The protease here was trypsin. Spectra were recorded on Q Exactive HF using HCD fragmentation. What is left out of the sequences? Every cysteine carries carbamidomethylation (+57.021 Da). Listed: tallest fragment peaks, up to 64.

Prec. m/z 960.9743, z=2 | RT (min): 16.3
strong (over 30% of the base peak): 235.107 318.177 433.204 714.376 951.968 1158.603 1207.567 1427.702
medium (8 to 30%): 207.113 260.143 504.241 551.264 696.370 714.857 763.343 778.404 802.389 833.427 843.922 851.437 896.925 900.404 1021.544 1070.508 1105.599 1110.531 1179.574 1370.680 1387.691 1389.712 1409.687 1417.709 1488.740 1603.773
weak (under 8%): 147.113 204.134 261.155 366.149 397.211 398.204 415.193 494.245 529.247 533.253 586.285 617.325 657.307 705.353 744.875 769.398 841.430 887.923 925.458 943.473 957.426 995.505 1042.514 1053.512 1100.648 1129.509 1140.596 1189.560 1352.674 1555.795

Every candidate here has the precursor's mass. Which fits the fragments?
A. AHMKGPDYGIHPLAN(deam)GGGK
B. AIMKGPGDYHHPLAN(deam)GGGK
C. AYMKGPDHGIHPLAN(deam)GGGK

The answer is C. Matching b and y ions: 21 for A, 18 for B and 32 for C.

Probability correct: 99%
Peak identities:
147.113 → y1
204.134 → y2
207.113 → a2
235.107 → b2
260.143 → int(MK)
261.155 → y3
318.177 → y4
366.149 → b3
397.211 → int(PLAN(deam))
398.204 → int(KGPD)
433.204 → y5
494.245 → b4
504.241 → y6
533.253 → b5-H2O
551.264 → b5
617.325 → y7
657.307 → int(PDHGIH)
705.353 → y15-H2O 2+
714.376 → y8
744.875 → b14 2+
763.343 → b7
769.398 → y16-H2O 2+
778.404 → y16 2+
802.389 → b15 2+
843.922 → y17 2+
851.437 → y9
887.923 → b18 2+
900.404 → b8
925.458 → y18 2+
951.968 → parent-H2O 2+
957.426 → b9
1021.544 → y11
1042.514 → a10
1070.508 → b10
1158.603 → y12
1179.574 → a11
1189.560 → b11-H2O
1207.567 → b11
1352.674 → y14-H2O
1370.680 → y14
1389.712 → a13
1409.687 → y15-H2O
1417.709 → b13
1427.702 → y15
1488.740 → b14
1555.795 → y16
1603.773 → b15